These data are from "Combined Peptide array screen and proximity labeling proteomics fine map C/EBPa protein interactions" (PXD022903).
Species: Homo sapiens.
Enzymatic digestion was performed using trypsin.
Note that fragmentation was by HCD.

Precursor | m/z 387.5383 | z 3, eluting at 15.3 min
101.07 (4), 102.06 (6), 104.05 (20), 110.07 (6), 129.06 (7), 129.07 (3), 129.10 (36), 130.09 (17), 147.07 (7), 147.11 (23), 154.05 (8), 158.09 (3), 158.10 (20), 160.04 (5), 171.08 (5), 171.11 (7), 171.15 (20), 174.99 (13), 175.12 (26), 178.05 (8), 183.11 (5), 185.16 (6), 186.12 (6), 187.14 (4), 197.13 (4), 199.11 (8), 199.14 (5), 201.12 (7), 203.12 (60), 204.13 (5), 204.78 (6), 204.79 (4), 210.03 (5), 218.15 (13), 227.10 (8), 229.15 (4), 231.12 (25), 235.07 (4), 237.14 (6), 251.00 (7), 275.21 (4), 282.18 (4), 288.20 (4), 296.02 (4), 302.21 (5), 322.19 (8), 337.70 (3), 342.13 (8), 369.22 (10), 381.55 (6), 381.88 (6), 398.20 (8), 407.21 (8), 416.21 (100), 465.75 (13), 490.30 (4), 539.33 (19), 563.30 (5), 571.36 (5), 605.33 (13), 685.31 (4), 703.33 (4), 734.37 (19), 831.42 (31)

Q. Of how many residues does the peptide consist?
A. It contains 10 residues.

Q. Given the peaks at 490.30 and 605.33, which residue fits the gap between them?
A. Gap of 115.03 observed, consistent with residue mass 115.03 for aspartate (D).

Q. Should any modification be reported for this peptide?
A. None.

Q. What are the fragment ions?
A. 147.11: y1 +K, 275.21: y2 +K, 490.30: y4 +QS, 605.33: y5 +D, 734.37: y6 +E, 831.42: y7 +P, 416.21: y7^2+, 465.75: y8^2+ +V, 231.12: b2 +MV, 129.10: y1-H2O, 130.09: y1-NH3, 237.14: y4-NH3^2+, 407.21: y7-H2O^2+, 203.12: a2, 171.15: int. VV-CO, 197.13: int. VP, 199.11: int. PE-CO, 199.14: int. VV, 227.10: int. PE, 342.13: int. PED, 685.31: int. PEDQSK, 101.07: Imm-Q, 102.06: Imm-E, 104.05: Imm-M

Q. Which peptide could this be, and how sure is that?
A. MVVPEDQSKK
Match confidence: 0.99

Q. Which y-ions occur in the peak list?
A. y1, y2, y4, y5, y6, y7 and y8.

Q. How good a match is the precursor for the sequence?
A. The error is +2.0 ppm, given a calculated m/z of 387.5375.